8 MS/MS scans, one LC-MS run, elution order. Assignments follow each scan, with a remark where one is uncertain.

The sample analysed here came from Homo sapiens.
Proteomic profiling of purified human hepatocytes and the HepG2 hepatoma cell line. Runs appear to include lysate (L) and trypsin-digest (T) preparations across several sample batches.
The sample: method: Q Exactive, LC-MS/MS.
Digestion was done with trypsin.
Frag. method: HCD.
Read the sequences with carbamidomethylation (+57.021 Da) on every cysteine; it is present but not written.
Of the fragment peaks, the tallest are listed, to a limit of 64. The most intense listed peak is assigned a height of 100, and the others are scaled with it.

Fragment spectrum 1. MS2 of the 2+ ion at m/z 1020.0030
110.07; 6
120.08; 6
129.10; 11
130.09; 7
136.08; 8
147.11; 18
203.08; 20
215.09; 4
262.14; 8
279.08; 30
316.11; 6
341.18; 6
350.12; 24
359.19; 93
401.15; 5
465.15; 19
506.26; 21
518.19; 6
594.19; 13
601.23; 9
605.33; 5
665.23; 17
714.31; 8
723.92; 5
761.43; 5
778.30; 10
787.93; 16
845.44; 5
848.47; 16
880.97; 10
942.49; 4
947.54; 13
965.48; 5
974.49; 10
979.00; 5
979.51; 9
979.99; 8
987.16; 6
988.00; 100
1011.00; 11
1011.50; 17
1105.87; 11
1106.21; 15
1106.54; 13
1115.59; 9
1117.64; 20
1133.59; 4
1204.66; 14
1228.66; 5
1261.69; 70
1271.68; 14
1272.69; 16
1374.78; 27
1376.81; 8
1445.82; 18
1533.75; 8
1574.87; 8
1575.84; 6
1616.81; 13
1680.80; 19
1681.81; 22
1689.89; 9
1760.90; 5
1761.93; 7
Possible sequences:
1) MM[Oxidation]ADEALGSGLVSRVFPDK: possible, 50%
2) M[Oxidation]MADEALGSGLVSRVFPDK: possible, 50%
The doubt is over which residue is modified.
Protein match: Delta(3,5)-Delta(2,4)-dienoyl-CoA isomerase, mitochondrial (ECH1, Q13011)
Labelled peaks (top candidate):
- y1 +K, 147.11
- y2 +D, 262.14
- y3 +P, 359.19
- y4 +F, 506.26
- y5 +V, 605.33
- y6 +R, 761.43
- y7 +S, 848.47
- y8 +V, 947.54
- y10 +GL, 1117.64
- y11 +S, 1204.66
- y12 +G, 1261.69
- y13 +L, 1374.78
- y14 +A, 1445.82
- y15 +E, 1574.87
- y15++, 787.93
- y16 +D, 1689.89
- y16++, 845.44
- y17 +A, 1760.90
- y17++, 880.97
- b2 +MM[Oxidation], 279.08
- b3 +A, 350.12
- b4 +D, 465.15
- b5 +E, 594.19
- b6 +A, 665.23
- b7 +L, 778.30
- b15, 1533.75
- b16 +F, 1680.80
- y1-H2O, 129.10
- y1-NH3, 130.09
- y3-H2O, 341.18
- b2-CH4SO, 215.09
- b4-CH4SO, 401.15
- b6-CH4SO, 601.23
- b7-CH4SO, 714.31
- b16-CH4SO, 1616.81
- parent-CH4SO++, 988.00
- parent-H2O++, 1011.00
- parent-NH3++, 1011.50
- int(ADE), 316.11
- F immonium, 120.08
- b16 isotope, 1681.81

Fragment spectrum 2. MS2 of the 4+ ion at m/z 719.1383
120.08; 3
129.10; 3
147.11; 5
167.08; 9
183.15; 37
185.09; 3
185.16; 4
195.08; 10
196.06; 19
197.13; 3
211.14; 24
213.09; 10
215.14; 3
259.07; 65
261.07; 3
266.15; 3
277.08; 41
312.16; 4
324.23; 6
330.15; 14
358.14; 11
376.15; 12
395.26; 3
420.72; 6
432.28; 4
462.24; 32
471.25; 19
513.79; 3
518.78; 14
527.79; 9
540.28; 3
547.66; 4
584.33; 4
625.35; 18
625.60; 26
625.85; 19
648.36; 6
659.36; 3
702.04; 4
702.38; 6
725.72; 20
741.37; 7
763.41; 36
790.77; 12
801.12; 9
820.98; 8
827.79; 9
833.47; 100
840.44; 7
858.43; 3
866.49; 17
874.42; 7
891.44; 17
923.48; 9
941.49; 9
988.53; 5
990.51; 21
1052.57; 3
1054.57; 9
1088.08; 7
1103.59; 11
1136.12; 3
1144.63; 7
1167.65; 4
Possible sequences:
1) EM[Oxidation]VPIIAQYGDVLVRNLRREAETGK: probable, 90%
Labelled peaks:
- y1 +K, 147.11
- y14++, 820.98
- y14+++, 547.66
- y17++ +YGD, 988.53
- y17+++, 659.36
- y18++ +Q, 1052.57
- y18+++, 702.04
- y19++ +A, 1088.08
- y19+++, 725.72
- y20++ +I, 1144.63
- y20+++, 763.41
- y21+++ +I, 801.12
- y22+++ +P, 833.47
- y22++++, 625.35
- y23+++ +V, 866.49
- b2 +EM[Oxidation], 277.08
- b3 +V, 376.15
- y1-H2O, 129.10
- y20-NH3++, 1136.12
- b2-CH4SO, 213.09
- b2-H2O, 259.07
- b3-CH4SO, 312.16
- b3-H2O, 358.14
- int(PI-CO), 183.15
- int(VP), 197.13
- int(PI), 211.14
- int(PII), 324.23
- int(PIIA), 395.26
- y22++++ isotope, 625.60
- y22++++ 2nd isotope, 625.85
- y18+++ isotope, 702.38

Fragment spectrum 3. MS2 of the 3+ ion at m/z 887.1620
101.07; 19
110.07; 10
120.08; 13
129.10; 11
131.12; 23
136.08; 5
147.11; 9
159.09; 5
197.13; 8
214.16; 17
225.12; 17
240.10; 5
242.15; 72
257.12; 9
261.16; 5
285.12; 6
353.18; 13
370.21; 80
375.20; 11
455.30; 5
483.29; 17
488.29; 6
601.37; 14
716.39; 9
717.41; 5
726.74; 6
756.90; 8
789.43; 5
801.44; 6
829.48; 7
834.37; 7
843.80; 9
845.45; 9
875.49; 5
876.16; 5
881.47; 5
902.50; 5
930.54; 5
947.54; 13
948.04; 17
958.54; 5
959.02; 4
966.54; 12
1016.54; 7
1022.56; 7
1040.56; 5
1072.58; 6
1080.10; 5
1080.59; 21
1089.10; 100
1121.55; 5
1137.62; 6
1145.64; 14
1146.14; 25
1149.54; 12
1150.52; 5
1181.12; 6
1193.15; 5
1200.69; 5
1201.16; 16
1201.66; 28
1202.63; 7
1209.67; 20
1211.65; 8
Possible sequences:
1) LQQLPADFGRLVNLQHLDLLNNK: confident, 99%
Protein match: Leucine-rich repeat-containing protein 59 (LRRC59, Q96AG4)
Labelled peaks:
- y1 +K, 147.11
- y2 +N, 261.16
- y3 +N, 375.20
- y4 +L, 488.29
- y5 +L, 601.37
- y6 +D, 716.39
- y7 +L, 829.48
- y8 +H, 966.54
- y16++, 947.54
- y18++ +AD, 1040.56
- y19++ +P, 1089.10
- y20++ +L, 1145.64
- y21++ +Q, 1209.67
- b2 +LQ, 242.15
- b3 +Q, 370.21
- b4 +L, 483.29
- y1-H2O, 129.10
- y19-H2O++, 1080.10
- y19-NH3++, 1080.59
- y21-NH3++, 1201.16
- b2-NH3, 225.12
- b3-NH3, 353.18
- a2, 214.16
- a4, 455.30
- int(QQ), 257.12
- Q immonium, 101.07
- H immonium, 110.07
- F immonium, 120.08
- y16++ isotope, 948.04
- y20++ isotope, 1146.14
- y21-NH3++ isotope, 1201.66

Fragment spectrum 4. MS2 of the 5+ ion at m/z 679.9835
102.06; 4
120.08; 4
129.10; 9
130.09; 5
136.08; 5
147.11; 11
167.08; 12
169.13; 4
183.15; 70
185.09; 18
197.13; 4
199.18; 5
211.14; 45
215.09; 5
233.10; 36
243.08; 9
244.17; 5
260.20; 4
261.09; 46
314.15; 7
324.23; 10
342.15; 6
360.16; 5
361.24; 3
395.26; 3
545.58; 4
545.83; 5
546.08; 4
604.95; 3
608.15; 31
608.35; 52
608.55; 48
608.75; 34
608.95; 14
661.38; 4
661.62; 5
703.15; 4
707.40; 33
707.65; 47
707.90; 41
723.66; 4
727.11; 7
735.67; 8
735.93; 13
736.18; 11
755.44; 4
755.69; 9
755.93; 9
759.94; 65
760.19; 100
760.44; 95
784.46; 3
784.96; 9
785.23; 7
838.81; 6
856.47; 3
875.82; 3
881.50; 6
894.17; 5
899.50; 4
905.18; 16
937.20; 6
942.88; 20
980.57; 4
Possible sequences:
1) EMVPIIAQYGDVLVRNLRREAETGKPVTLK: probable, 90%
Labelled peaks:
- y1 +K, 147.11
- y2 +L, 260.20
- y3 +T, 361.24
- y19+++, 727.11
- y21+++ +GD, 784.46
- y22+++ +Y, 838.81
- y23+++ +Q, 881.50
- y24+++ +A, 905.18
- y25+++ +I, 942.88
- y26+++ +I, 980.57
- y27^5 +P, 608.15
- b2 +EM, 261.09
- b3 +V, 360.16
- y1-H2O, 129.10
- y1-NH3, 130.09
- b2-H2O, 243.08
- b3-H2O, 342.15
- a1, 102.06
- a2, 233.10
- Y immonium, 136.08
- y27^5 isotope, 608.35
- y27^5 2nd isotope, 608.55
- y27^5 3rd isotope, 608.75

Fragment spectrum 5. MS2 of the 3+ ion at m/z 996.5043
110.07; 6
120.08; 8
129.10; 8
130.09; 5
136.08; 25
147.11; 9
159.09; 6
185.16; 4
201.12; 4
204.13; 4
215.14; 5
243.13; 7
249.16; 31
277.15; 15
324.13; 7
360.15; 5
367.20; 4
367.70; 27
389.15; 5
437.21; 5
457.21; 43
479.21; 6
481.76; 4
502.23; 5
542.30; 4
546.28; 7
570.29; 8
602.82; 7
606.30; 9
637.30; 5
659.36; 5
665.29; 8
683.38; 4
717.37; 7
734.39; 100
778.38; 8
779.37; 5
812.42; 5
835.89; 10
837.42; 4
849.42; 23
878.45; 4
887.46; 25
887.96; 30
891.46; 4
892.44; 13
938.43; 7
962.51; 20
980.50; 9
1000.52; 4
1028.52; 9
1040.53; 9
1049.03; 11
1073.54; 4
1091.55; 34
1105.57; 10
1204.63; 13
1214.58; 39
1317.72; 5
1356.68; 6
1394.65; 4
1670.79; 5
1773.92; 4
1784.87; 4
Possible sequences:
1) YLSDWILHGEPPFDLIELDPNRYGK: confident, 99%
Protein match: Dimethylglycine dehydrogenase, mitochondrial (DMGDH, Q9UI17)
Labelled peaks:
- y1 +K, 147.11
- y2 +G, 204.13
- y3 +Y, 367.20
- y6 +PNR, 734.39
- y6++, 367.70
- y7 +D, 849.42
- y8 +L, 962.51
- y8++, 481.76
- y9 +E, 1091.55
- y9++, 546.28
- y10 +I, 1204.63
- y10++, 602.82
- y11 +L, 1317.72
- y11++, 659.36
- y15, 1773.92
- y15++, 887.46
- y17++ +GE, 980.50
- y18++ +H, 1049.03
- y19++ +L, 1105.57
- b2 +YL, 277.15
- b4 +SD, 479.21
- b5 +W, 665.29
- b6 +I, 778.38
- b7 +L, 891.46
- b8 +H, 1028.52
- b10 +GE, 1214.58
- b14, 1670.79
- b14++, 835.89
- b15++ +L, 892.44
- y1-H2O, 129.10
- y1-NH3, 130.09
- y6-NH3, 717.37
- y9-H2O, 1073.54
- a2, 249.16
- a8, 1000.52
- int(LS), 201.12
- int(IE-CO), 215.14
- int(IE), 243.13
- int(HGE), 324.13
- int(PFD), 360.15
- int(SDW), 389.15
- int(LHGE), 437.21
- int(PPFD), 457.21
- int(LSDW), 502.23
- int(PPFDL), 570.29
- int(PPFDLI), 683.38
- H immonium, 110.07
- F immonium, 120.08
- Y immonium, 136.08
- W immonium, 159.09
- y15++ isotope, 887.96

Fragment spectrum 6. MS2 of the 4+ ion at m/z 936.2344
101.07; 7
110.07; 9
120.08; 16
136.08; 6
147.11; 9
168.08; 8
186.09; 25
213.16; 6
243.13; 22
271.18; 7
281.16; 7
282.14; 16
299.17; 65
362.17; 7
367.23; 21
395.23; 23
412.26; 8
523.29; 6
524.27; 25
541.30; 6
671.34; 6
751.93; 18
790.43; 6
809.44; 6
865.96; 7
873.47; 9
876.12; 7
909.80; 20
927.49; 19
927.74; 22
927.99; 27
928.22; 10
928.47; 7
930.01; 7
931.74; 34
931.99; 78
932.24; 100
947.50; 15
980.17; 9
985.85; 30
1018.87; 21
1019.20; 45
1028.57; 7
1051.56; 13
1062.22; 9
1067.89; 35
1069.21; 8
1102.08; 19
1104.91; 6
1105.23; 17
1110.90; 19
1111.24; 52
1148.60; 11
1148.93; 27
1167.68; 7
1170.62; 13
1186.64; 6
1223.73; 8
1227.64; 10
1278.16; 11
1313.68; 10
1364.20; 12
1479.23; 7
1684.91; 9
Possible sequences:
1) QGLLEFVDITATNHTNEIQDYLQQLTGARTVPR: confident, 99%
Protein match: Glutaredoxin-1 (GLRX, P35754)
Labelled peaks:
- y13++, 751.93
- y14++ +D, 809.44
- y15++ +Q, 873.47
- y16++ +I, 930.01
- y18++ +NE, 1051.56
- y19++ +T, 1102.08
- y20++ +H, 1170.62
- y21++ +N, 1227.64
- y22++ +T, 1278.16
- y23++ +A, 1313.68
- y23+++, 876.12
- y24++ +T, 1364.20
- y24+++, 909.80
- y25+++ +I, 947.50
- y26+++ +D, 985.85
- y27+++ +V, 1018.87
- y28+++ +F, 1067.89
- y29+++ +E, 1110.90
- y30+++ +L, 1148.60
- b2 +QG, 186.09
- b3 +L, 299.17
- b4 +L, 412.26
- b5 +E, 541.30
- b2-H2O, 168.08
- b3-H2O, 281.16
- b3-NH3, 282.14
- b4-NH3, 395.23
- b5-H2O, 523.29
- b5-NH3, 524.27
- b6-NH3, 671.34
- a1, 101.07
- a3, 271.18
- parent-H2O++++, 931.74
- parent-NH3++++, 931.99
- int(LE), 243.13
- int(FVD), 362.17
- H immonium, 110.07
- F immonium, 120.08
- Y immonium, 136.08
- parent-NH3++++ isotope, 932.24
- y27+++ isotope, 1019.20
- y29+++ isotope, 1111.24
- y30+++ isotope, 1148.93

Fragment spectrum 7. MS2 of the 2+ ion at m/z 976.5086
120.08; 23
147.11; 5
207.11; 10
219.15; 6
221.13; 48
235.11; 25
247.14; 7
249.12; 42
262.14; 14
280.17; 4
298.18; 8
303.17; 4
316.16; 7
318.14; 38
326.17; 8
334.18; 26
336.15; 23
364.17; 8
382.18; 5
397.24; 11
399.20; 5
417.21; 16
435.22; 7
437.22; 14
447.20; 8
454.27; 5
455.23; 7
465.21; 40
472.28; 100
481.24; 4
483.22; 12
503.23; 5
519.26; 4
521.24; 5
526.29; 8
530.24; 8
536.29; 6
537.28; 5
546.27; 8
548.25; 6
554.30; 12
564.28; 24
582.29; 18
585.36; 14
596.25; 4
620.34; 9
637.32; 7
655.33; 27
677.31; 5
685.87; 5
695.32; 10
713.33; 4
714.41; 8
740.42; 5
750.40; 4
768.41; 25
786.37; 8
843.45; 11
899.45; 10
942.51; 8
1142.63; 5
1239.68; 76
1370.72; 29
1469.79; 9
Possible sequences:
1) TFSFVMPSLVEEIPLDK: confident, 99%
Protein match: Glucose-6-phosphate exchanger SLC37A4 (SLC37A4, O43826)
Labelled peaks:
- y1 +K, 147.11
- y2 +D, 262.14
- y4 +PL, 472.28
- y5 +I, 585.36
- y7 +EE, 843.45
- y8 +V, 942.51
- y10 +SL, 1142.63
- y11 +P, 1239.68
- y11++, 620.34
- y12 +M, 1370.72
- y12++, 685.87
- y13 +V, 1469.79
- b2 +TF, 249.12
- b3 +S, 336.15
- b4 +F, 483.22
- b5 +V, 582.29
- b6 +M, 713.33
- y4-H2O, 454.27
- b3-H2O, 318.14
- b4-H2O, 465.21
- b5-H2O, 564.28
- b6-H2O, 695.32
- a2, 221.13
- a4, 455.23
- a5, 554.30
- int(FS-CO), 207.11
- int(FV-CO), 219.15
- int(FS), 235.11
- int(FV), 247.14
- int(PSL-H2O), 280.17
- int(PSL), 298.18
- int(SFV-H2O), 316.16
- int(PLD), 326.17
- int(SFV), 334.18
- int(FSF-H2O), 364.17
- int(FSF), 382.18
- int(PSLV), 397.24
- int(FSFV), 481.24
- int(PSLVE), 526.29
- int(PSLVEE), 655.33
- F immonium, 120.08

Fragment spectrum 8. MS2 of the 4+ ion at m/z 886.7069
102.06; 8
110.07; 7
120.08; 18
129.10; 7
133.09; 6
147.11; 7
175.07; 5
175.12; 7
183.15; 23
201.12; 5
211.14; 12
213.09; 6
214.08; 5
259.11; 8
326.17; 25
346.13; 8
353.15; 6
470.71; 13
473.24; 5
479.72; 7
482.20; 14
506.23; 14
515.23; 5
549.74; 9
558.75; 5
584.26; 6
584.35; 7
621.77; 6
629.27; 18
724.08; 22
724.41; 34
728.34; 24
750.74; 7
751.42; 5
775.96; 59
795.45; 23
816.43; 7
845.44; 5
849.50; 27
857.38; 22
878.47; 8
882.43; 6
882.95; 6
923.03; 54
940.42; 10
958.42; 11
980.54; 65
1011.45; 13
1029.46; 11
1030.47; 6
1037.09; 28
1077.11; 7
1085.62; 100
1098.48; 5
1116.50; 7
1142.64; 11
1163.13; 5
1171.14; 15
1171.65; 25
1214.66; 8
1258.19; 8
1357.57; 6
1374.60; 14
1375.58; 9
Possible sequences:
1) NTHEFVETASSGNPLDFFPILRYLPNPALQR: confident, 99%
Protein match: Cytochrome P450 1A2 (CYP1A2, P05177)
Labelled peaks:
- y1 +R, 175.12
- y5, 584.35
- y7 +PN, 795.45
- y13++, 775.96
- y14++ +F, 849.50
- y15++ +F, 923.03
- y16++ +D, 980.54
- y17++ +L, 1037.09
- y18++ +P, 1085.62
- y18+++, 724.08
- y19++ +N, 1142.64
- y20++ +G, 1171.14
- y21++ +S, 1214.66
- y22++ +S, 1258.19
- b3 +NTH, 353.15
- b4 +E, 482.20
- b5 +F, 629.27
- b6 +V, 728.34
- b7 +E, 857.38
- b8 +T, 958.42
- b8++, 479.72
- b9 +A, 1029.46
- b9++, 515.23
- b10 +S, 1116.50
- b10++, 558.75
- b13 +SGN, 1374.60
- y18-NH3++, 1077.11
- b8-H2O, 940.42
- b8-H2O++, 470.71
- b9-H2O, 1011.45
- b9-H2O++, 506.23
- b10-H2O, 1098.48
- b10-H2O++, 549.74
- b12-H2O++, 621.77
- b13-NH3, 1357.57
- int(SS), 175.07
- int(PL-CO), 183.15
- int(PL), 211.14
- int(SGN), 259.11
- int(PLD), 326.17
- int(SSGN), 346.13
- E immonium, 102.06
- H immonium, 110.07
- F immonium, 120.08
- y18+++ isotope, 724.41
- y20++ isotope, 1171.65